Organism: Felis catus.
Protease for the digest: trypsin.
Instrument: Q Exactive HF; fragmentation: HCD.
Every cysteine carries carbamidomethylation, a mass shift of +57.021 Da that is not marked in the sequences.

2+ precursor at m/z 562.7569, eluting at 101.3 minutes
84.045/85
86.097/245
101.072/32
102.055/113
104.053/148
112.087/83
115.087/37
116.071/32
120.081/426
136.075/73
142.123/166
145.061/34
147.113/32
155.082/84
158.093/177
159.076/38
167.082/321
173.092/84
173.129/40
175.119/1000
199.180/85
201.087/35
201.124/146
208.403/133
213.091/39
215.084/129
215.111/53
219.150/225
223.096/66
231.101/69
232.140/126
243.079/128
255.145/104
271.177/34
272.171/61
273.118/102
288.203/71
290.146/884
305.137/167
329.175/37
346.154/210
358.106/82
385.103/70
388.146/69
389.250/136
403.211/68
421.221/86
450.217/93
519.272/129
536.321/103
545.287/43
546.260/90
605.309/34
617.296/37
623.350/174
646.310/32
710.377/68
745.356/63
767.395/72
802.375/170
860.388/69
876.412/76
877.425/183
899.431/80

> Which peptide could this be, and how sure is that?
1) (pyro)-QMDGSSFTLR - 99%

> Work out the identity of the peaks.
84.045 (a1); 86.097 (Imm-L/I); 101.072 (Imm-Q); 104.053 (Imm-M); 112.087 (Imm-R-NH3); 120.081 (Imm-F); 158.093 (y1-NH3); 175.119 (y1); 215.084 (a2); 243.079 (b2); 271.177 (y2-NH3); 288.203 (y2); 358.106 (b3); 389.250 (y3); 536.321 (y4); 623.350 (y5); 710.377 (y6); 767.395 (y7)

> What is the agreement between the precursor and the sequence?
Calculation gives m/z 562.7557, hence an error of +2.2 ppm.

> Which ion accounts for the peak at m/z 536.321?
The annotation at m/z 536.321 is y4, which stands for the last 4 residues (FTLR), charge 1+.

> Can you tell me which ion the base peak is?
The peak at m/z 175.119 is y1: the last residue (R), charge 1+.